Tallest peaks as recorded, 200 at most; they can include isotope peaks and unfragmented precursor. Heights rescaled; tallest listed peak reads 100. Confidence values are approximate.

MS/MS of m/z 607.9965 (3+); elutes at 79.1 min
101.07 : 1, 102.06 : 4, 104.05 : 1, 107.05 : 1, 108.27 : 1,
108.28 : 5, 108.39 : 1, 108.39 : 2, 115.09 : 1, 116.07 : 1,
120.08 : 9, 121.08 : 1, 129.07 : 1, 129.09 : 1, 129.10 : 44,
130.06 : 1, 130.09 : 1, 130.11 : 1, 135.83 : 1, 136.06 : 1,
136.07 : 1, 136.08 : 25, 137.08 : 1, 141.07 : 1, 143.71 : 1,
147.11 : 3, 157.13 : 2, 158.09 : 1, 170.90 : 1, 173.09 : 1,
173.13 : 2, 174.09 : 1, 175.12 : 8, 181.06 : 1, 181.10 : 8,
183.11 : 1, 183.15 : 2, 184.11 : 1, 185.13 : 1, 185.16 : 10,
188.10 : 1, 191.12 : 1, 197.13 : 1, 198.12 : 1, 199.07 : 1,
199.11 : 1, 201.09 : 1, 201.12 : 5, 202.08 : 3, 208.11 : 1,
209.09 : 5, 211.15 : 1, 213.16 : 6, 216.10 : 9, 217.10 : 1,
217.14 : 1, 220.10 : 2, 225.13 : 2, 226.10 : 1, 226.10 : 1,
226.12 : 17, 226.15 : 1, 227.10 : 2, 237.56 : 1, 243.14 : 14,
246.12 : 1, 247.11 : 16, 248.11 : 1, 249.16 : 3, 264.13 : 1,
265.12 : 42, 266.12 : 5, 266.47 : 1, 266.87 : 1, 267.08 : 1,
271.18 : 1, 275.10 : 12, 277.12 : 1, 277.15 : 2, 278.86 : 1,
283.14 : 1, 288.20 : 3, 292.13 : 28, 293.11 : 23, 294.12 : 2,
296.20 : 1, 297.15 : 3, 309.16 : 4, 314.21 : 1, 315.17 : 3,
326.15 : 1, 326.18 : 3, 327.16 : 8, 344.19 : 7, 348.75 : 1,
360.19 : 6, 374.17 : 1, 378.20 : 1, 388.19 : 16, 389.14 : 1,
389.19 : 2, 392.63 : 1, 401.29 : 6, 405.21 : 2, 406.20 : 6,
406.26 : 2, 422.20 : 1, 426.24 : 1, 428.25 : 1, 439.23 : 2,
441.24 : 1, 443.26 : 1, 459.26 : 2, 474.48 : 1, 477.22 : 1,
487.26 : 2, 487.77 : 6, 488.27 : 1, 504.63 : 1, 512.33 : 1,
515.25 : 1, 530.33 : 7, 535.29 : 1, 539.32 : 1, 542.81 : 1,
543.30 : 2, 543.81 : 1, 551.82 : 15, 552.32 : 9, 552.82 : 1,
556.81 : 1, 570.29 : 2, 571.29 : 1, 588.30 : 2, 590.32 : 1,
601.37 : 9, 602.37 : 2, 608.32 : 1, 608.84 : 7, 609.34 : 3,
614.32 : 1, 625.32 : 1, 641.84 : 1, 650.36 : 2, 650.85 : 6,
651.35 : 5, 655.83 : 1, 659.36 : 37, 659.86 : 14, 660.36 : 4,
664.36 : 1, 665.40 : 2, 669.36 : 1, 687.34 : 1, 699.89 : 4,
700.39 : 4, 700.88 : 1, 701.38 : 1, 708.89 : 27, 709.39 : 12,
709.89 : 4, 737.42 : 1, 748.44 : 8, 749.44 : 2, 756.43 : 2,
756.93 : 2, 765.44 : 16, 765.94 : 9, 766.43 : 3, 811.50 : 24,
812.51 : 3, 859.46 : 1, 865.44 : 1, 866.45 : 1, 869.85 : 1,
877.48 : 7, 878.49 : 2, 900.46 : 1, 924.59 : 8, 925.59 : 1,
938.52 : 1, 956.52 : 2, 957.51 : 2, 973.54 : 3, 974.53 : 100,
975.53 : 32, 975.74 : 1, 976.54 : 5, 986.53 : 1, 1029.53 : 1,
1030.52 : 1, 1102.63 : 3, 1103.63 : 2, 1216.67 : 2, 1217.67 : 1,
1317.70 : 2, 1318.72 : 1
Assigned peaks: y8 (974.53), a2 (265.12), y11²⁺ (659.36), y8+i (975.53), y12²⁺ (708.89), imm(Y) (136.08), b2 (293.11), y13²⁺ (765.44), b3-H2O (388.19), y9²⁺ (551.82), y11²⁺+i (659.86), internal NK (243.14), y12²⁺+i (709.39), b2-H2O (275.10), internal LV-CO (185.16), imm(F) (120.08), y5 (601.37), y9²⁺+i (552.32), internal TN (216.10), y13²⁺+i (765.94), y6 (748.44), y1 (175.12), internal TNK (344.19), y4 (530.33), y7 (877.48), y8²⁺ (487.77), b3 (406.20), y11-NH3²⁺ (650.85), internal LV (213.16), y3 (401.29), y8+2i (976.54), a2+i (266.12), internal VT (201.12), y11-NH3²⁺+i (651.35), y12-H2O²⁺ (699.89), y11²⁺+2i (660.36), a1 (102.06), y12²⁺+2i (709.89), y9 (1102.63), internal VTN-H2O (297.15), y2 (288.20), internal TNK-H2O (326.18), internal YL-CO (249.16), internal VTN (315.17), b2+i (294.12), y9-NH3²⁺ (543.30), internal VT-CO (173.13), y11-H2O²⁺ (650.36), y11 (1317.70), b3-H2O+i (389.19), b4-H2O (487.26), y13-NH3²⁺ (756.93), y7+i (878.49), y10 (1216.67), internal PQ(deam) (227.10), y13-H2O²⁺ (756.43), y5+i (602.37), y6+i (749.44), internal YL (277.15), y9+i (1103.63), y8-NH3 (957.51), b5-H2O (588.30), y8-H2O (956.52), internal VT-H2O (183.11), internal LVT (314.21), y9²⁺+2i (552.82), y8²⁺+i (488.27), y7-H2O (859.46), imm(Y)+i (137.08), internal KP (226.15), internal VTNK (443.26), internal PQ(deam)-CO (199.11), y9-H2O²⁺ (542.81), internal LVTN (428.25), imm(F)+i (121.08), y2-NH3 (271.18), y10+i (1217.67), internal LVT-H2O (296.20), internal PQ(deam)F (374.17), internal AE-CO (173.09), internal AE (201.09), internal TN+i (217.10), internal TNKP (441.24), internal TN-CO (188.10), y1-NH3 (158.09), y9-NH3²⁺+i (543.81), a3 (378.20)
Assignment: EYLVTNKPQ(deam)FAEIIR, 0.99
Modifications: deamidation on Q9
Molecular formula: C84H132N20O25
Precursor error: +0.2 ppm
Explained intensity: 68%
Bonds covered: 13 of 14
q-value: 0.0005
Residues the ladder does not order: E1-Y2

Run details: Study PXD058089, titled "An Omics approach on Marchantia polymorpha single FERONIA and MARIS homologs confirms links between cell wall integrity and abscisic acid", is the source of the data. The sample originates from Marchantia polymorpha. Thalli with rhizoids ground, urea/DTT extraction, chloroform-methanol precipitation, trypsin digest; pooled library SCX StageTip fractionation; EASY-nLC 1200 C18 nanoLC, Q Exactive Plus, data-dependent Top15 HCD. The sample: run type: fraction series; material: thallus with rhizoids; pooled conditions: Tak-1, Tak-2, Mpfer-1, Mpmri-1; extract: strong cation exchange fractionation; fraction: SCX fraction 8. Digestion: trypsin. Peptides were fragmented with HCD and the spectra were recorded on Q Exactive Plus.